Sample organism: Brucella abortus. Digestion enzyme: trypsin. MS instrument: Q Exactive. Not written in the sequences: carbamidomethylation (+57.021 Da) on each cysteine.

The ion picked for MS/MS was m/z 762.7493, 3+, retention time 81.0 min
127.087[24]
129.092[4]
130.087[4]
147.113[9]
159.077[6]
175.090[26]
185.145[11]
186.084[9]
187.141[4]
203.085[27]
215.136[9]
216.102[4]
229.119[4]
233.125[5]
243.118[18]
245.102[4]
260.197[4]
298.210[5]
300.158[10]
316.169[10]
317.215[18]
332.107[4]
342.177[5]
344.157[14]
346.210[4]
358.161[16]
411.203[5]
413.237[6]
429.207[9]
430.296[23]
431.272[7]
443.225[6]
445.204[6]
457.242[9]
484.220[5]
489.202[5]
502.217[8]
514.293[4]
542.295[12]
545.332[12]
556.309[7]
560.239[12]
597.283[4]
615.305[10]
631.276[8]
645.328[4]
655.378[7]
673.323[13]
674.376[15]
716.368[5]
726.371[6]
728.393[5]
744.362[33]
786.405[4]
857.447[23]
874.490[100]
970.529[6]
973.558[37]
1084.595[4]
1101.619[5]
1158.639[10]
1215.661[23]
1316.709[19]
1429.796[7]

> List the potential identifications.
AMLEDIAILTGGQVISEDLGIK
Confidence: 0.99

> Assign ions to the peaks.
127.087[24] ?
129.092[4] ?
130.087[4] y(1)-17
147.113[9] y(1)
159.077[6] int(TG)
175.090[26] a(2)
185.145[11] ?
186.084[9] ?
187.141[4] ?
203.085[27] b(2)
215.136[9] ?
216.102[4] ?
229.119[4] int(DI)
233.125[5] ?
243.118[18] ?
245.102[4] ?
260.197[4] y(2)
298.210[5] ?
300.158[10] int(DIA)
316.169[10] b(3)
317.215[18] ?
332.107[4] int(SED)
342.177[5] int(GGQV)
344.157[14] int(TGGQ)
346.210[4] ?
358.161[16] int(LED)
411.203[5] ?
413.237[6] int(DIAI)
429.207[9] ?
430.296[23] ?
431.272[7] ?
443.225[6] ?
445.204[6] ?
457.242[9] ?
484.220[5] ?
489.202[5] int(MLED)
502.217[8] ?
514.293[4] ?
542.295[12] ?
545.332[12] y(5)
556.309[7] ?
560.239[12] b(5)
597.283[4] ?
615.305[10] ?
631.276[8] ?
645.328[4] a(6)
655.378[7] ?
673.323[13] b(6)
674.376[15] y(6)
716.368[5] a(7)
726.371[6] ?
728.393[5] ?
744.362[33] b(7)
786.405[4] ?
857.447[23] b(8)
874.490[100] y(8)
970.529[6] b(9)
973.558[37] y(9)
1084.595[4] y(10)-17
1101.619[5] y(10)
1158.639[10] y(11)
1215.661[23] y(12)
1316.709[19] y(13)
1429.796[7] y(14)

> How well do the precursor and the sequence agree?
That is an error of +3.2 ppm, since the calculated m/z is 762.7469.

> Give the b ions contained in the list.
b2, b3, b5, b6, b7, b8 and b9.

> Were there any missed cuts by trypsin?
None were missed.